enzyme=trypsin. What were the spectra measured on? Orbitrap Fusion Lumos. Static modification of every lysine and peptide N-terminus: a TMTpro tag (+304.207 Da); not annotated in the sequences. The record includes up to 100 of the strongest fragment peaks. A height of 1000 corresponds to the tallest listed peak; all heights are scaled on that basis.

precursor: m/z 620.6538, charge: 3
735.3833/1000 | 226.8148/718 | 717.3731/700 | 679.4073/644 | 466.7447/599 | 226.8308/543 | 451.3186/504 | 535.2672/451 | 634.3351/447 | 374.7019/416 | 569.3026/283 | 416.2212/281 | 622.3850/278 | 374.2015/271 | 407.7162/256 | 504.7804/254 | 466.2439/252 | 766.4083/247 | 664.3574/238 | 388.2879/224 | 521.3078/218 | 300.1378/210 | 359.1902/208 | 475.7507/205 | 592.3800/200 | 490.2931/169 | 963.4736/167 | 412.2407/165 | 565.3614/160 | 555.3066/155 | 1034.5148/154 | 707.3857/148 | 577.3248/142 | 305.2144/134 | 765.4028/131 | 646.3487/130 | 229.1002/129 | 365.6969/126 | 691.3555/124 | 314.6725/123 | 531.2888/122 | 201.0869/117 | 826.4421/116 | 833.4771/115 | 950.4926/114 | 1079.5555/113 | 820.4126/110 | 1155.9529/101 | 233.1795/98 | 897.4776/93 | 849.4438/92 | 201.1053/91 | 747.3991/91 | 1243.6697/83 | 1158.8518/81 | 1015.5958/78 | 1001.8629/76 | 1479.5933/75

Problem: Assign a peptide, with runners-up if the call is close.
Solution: DDVTPMAM[Oxidation]GGNK
How sure: almost certain, 99%

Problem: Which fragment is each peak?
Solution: 451.3186 [y1+], 565.3614 [y2+], 622.3850 [y3+], 679.4073 [y4+], 826.4421 [y5+], 897.4776 [y6+], 535.2672 [b2+], 634.3351 [b3+], 735.3833 [b4+], 963.4736 [b6+], 1034.5148 [b7+], 833.4771 [y6-CH4SO+], 717.3731 [b4-H2O+], 707.3857 [a4+], 300.1378 [int(PMA)], 305.2144 [tag ion]

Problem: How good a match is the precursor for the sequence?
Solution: With a calculated m/z of 620.6544, the error comes to -1.0 ppm.

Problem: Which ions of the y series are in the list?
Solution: y1, y2, y3, y4, y5 and y6.

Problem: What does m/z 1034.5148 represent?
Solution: That's b7+ at m/z 1034.5148, in other words the first 7 residues (DDVTPMA), charge 1+.

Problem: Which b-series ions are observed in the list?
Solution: b2, b3, b4, b6 and b7.